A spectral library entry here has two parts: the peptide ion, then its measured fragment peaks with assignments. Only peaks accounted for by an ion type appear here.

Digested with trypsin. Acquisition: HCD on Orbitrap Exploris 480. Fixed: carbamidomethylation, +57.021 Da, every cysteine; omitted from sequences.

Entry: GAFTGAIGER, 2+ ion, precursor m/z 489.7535
101.071 9 "a2"
102.055 5 "E immonium"
120.081 100 "F immonium"
129.066 9 "b2"
175.119 15 "y1"
221.128 11 "FT-CO internal"
231.112 7 "FT-H2O internal"
249.123 11 "FT internal"
276.133 9 "b3"
361.184 12 "y3"
377.183 4 "b4"
416.720 10 "y8-H2O(2+)"
474.269 10 "y4"
480.751 7 "precursor-H2O(2+)"
545.307 10 "y5"
602.326 65 "y6"
703.373 50 "y7"
832.426 6 "y8-H2O"
850.443 11 "y8"
Estimated probability: 99%